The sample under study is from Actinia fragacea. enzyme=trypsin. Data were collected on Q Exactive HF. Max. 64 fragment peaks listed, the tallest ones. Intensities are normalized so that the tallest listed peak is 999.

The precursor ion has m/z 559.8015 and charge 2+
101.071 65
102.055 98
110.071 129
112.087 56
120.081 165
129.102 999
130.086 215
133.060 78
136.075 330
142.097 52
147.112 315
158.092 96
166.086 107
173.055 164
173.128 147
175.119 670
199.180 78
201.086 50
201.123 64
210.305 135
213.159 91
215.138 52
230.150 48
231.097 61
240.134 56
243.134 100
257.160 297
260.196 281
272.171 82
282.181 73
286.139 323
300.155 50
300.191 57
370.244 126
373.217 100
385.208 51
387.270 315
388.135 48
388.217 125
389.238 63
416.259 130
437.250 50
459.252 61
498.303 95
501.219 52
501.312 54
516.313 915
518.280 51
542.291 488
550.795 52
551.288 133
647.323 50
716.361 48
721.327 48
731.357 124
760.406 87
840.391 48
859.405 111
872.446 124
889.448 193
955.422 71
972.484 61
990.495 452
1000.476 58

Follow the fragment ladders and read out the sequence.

The precursor at m/z 559.8015 with charge 2+ has a neutral mass of 1117.588 Da.

Beginning at water plus a proton (19.018), read the y ions from the C-terminus:
y1 147.112: +128.094 = K
y2 260.196: +113.084 = L/I
y3 389.238: +129.042 = E
y4 518.280: +129.042 = E
y5 647.323: +129.043 = E
y6 760.406: +113.083 = L/I
y7 889.448: +129.042 = E
y8 990.495: +101.047 = T
MH+ minus the last y ion: 128.10 = K

Starting from a proton (1.007), the b series reads from the N-terminus:
b2 230.150: +229.143 = a mass that would fit K + T
b? 859.405: +629.255 = an unresolved gap
b? 972.484: +113.079 = L/I
Last b -> MH+ - H2O (whole peptide): 128.10 = K

The assignment is KTELEEELK, and calculation gives its mass as 1117.587 Da. The steps do not tell L from I, so the letters chosen there are not shown by the ladders.

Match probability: 99%
What each peak is: {"147.112": "y1", "260.196": "y2", "389.238": "y3", "518.280": "y4", "647.323": "y5", "760.406": "y6", "889.448": "y7", "990.495": "y8", "230.150": "b2", "859.405": "b7", "972.484": "b8", "129.102": "y1-H2O", "130.086": "y1-NH3", "550.795": "parent-H2O++", "551.288": "parent-NH3++", "388.135": "internal-EEE", "501.219": "internal-ELEE", "102.055": "imm. E"}